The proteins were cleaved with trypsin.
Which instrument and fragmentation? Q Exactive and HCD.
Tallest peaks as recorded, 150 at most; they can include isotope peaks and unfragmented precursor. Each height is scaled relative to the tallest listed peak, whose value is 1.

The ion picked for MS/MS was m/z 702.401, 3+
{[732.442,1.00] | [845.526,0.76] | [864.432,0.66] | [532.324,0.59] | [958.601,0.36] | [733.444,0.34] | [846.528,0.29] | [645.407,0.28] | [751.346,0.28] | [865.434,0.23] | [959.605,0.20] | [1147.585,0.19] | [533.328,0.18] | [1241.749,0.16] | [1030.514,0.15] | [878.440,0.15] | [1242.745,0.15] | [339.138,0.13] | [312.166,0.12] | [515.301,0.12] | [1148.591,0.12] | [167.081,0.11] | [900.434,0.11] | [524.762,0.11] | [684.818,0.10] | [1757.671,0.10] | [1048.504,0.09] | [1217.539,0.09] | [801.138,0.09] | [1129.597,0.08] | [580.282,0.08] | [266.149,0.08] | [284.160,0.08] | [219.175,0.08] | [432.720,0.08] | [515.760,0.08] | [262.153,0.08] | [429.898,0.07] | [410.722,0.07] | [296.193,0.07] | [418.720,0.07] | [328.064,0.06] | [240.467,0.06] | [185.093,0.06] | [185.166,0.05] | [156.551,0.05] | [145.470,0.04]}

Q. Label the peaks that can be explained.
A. 532.324 [y(4)+], 645.407 [y(5)+], 732.442 [y(6)+], 845.526 [y(7)+], 958.601 [y(8)+], 1241.749 [y(11)+], 339.138 [b(3)+], 580.282 [b(5)+], 751.346 [b(7)+], 864.432 [b(8)+], 432.720 [b(8)++], 1048.504 [b(10)+], 524.762 [b(10)++], 1147.585 [b(11)+], 515.301 [y(4)-NH3+], 1030.514 [b(10)-H2O+], 515.760 [b(10)-H2O++], 167.081 [internal PS-H2O], 185.093 [internal PS], 266.149 [internal PSV-H2O], 284.160 [internal PSV], 533.328 [y(4)+ isotope], 733.444 [y(6)+ isotope], 846.528 [y(7)+ isotope], 865.434 [b(8)+ isotope], 959.605 [y(8)+ isotope], 1148.591 [b(11)+ isotope], 1242.745 [y(11)+ isotope]

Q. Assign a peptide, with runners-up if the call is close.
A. {"SNHLQGNIPSVILSLPFIR": 0.99}